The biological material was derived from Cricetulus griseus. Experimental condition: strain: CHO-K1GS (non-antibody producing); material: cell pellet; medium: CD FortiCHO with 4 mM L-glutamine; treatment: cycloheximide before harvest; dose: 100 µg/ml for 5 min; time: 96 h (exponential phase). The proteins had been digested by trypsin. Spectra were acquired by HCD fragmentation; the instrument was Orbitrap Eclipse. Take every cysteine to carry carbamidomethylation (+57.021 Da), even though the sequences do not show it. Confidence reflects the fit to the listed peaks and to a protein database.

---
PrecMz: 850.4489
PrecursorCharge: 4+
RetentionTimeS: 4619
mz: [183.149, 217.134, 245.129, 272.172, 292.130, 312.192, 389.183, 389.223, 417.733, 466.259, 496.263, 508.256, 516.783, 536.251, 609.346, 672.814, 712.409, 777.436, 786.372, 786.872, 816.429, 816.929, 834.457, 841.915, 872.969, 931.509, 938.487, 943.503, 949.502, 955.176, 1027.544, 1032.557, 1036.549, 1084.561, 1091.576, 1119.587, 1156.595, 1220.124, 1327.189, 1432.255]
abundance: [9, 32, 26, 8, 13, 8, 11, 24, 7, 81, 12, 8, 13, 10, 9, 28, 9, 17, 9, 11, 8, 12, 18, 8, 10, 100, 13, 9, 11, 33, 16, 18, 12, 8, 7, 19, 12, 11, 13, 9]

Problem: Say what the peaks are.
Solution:
| m/z | ion |
|---|---|
| 272.172 | y2 |
| 496.263 | y4 |
| 609.346 | y5 |
| 777.436 | y7 |
| 389.223 | y7²⁺ |
| 834.457 | y8 |
| 417.733 | y8²⁺ |
| 931.509 | y9 |
| 466.259 | y9²⁺ |
| 1032.557 | y10 |
| 516.783 | y10²⁺ |
| 1119.587 | y11 |
| 1027.544 | y19²⁺ |
| 1091.576 | y20²⁺ |
| 1220.124 | y22²⁺ |
| 1327.189 | y24²⁺ |
| 1432.255 | y26²⁺ |
| 955.176 | y26³⁺ |
| 1036.549 | y28³⁺ |
| 292.130 | b3 |
| 389.183 | b4 |
| 536.251 | b5 |
| 508.256 | a5 |
| 217.134 | int(FP-CO) |
| 245.129 | int(FP) |
| 312.192 | int(PIT) |

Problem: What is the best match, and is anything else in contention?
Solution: SGFPFPITLQEQPRPQTQNLSTPGPALSHPR
Conf.: 0.99

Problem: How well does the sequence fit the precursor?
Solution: Expected m/z 850.4456; deviation +3.9 ppm.

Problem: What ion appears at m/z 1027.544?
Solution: That peak, m/z 1027.544, is y19²⁺: the last 19 residues (PRPQTQNLSTPGPALSHPR), charge 2+.

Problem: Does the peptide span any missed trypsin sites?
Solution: No.

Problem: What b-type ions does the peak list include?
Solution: b3, b4 and b5.